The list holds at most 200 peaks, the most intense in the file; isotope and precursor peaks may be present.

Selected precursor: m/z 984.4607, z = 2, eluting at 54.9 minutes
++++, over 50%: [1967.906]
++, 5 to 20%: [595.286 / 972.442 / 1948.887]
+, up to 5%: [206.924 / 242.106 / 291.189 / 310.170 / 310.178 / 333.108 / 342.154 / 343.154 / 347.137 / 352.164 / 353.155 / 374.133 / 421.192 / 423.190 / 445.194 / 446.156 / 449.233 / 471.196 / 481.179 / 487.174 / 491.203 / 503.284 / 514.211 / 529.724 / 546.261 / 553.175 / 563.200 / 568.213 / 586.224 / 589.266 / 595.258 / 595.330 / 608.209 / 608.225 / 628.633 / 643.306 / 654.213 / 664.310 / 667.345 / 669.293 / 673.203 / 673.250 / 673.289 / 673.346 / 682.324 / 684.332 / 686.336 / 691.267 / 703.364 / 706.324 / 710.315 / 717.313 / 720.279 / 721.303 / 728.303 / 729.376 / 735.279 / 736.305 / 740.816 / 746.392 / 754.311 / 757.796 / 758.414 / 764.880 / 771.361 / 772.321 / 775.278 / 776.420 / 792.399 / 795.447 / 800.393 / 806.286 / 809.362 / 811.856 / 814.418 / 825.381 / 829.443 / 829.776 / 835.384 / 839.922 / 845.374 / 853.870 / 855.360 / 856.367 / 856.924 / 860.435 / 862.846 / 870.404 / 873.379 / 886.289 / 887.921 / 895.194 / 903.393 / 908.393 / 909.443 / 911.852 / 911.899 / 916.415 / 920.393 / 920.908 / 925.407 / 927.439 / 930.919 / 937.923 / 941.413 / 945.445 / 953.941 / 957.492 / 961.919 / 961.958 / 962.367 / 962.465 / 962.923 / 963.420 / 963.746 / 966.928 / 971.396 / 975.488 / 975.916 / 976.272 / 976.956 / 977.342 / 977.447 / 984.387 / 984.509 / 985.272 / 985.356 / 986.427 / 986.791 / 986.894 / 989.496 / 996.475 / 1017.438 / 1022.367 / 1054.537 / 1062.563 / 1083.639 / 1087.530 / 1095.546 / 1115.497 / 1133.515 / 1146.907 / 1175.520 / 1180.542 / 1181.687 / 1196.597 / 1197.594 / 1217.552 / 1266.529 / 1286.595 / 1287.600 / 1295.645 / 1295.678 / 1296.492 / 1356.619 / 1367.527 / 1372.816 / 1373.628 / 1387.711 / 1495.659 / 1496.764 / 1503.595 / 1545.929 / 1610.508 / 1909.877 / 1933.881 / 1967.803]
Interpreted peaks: y2 310.178; y5 595.286; y6 682.324; y8 909.443; y9 996.475; y10 1095.546; y11 1196.597; y12 1295.678; b3 342.154; b4 471.196; b5 586.224; b6 673.250; b7 772.321; b8 873.379; b9 972.442; b12 1286.595; b13 1373.628; y6-H2O 664.310; b5-H2O 568.213; b7-H2O 754.311; b8-H2O 855.360; b13-NH3 1356.619; a8 845.374; precursor 1967.906; b3 M+1 343.154; y11 M+1 1197.594
Plausible peptides:
  GHFEDSVTVSNLSPGMYK: 0.90
Modifications: none; Chemical formula: C86H130N22O29S; Intensity explained: 65%; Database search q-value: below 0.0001; Measured neutral mass: 1966.907 Da; Residues whose order the peaks leave open: G1-F3, N11-L12, P14-M16, Y17-K18

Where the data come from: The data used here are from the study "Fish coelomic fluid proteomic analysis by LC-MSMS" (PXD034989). Cleaved with trypsin. The peptides were measured on timsTOF Pro.